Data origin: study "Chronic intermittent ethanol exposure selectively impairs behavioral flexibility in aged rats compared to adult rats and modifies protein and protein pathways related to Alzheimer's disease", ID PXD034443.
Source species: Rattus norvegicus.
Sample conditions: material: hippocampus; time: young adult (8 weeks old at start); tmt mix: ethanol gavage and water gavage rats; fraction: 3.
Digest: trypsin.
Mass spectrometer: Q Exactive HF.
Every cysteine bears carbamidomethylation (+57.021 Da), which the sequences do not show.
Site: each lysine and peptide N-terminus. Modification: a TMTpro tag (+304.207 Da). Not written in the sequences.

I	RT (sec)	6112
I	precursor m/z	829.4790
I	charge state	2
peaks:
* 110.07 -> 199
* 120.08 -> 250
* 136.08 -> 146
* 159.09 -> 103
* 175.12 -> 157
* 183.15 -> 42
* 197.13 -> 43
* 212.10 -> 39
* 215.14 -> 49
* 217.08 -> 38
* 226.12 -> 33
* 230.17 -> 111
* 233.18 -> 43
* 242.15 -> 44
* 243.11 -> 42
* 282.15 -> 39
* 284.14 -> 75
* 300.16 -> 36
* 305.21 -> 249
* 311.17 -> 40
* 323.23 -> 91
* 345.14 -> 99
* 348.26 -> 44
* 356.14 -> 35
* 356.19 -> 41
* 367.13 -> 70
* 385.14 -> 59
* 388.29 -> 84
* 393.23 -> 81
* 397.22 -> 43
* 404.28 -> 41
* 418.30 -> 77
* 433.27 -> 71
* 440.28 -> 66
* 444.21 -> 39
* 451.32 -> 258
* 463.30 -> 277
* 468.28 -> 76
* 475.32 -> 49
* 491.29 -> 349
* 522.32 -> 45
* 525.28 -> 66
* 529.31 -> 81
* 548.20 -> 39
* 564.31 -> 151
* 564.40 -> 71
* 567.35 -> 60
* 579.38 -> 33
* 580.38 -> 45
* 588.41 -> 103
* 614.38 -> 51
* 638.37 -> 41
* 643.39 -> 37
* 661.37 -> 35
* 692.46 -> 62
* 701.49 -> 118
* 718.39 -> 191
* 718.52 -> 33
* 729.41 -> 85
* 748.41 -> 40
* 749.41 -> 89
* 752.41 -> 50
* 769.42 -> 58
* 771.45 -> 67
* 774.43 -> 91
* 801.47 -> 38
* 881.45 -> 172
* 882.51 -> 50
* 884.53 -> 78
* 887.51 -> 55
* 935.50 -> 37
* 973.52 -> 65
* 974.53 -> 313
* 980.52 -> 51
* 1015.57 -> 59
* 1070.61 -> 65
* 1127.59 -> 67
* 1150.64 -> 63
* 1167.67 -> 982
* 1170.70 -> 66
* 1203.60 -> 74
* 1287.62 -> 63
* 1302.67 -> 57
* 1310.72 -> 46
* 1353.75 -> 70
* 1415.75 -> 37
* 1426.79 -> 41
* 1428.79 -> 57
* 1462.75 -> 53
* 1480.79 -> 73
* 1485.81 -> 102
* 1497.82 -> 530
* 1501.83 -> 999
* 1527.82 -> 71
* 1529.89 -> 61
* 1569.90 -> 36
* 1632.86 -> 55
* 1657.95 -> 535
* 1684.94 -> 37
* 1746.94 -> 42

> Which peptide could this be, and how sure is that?
WPWIQINLQR
Probability: 0.99

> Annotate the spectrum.
mz,ion
1167.67,y9
1657.95,parent
491.29,b1
463.30,a1
305.21,tag ion
175.12,y1
159.09,Imm-W
774.43,b3
884.53,y7
771.45,y6
525.28,internal-PWIQ
1070.61,y8
1150.64,y9-NH3
1015.57,b5
887.51,b4
752.41,internal-PWIQIN
397.22,internal-PWI
356.19,internal-QIN
638.37,internal-PWIQI
643.39,y5

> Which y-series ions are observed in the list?
y1, y5, y6, y7, y8 and y9.

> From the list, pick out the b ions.
b1, b3, b4 and b5.

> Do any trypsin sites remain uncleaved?
Count: 0.

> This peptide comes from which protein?
EGF-like repeat and discoidin I-like domain-containing protein 3 (Edil3, A6I4M7), residues 212 to 221.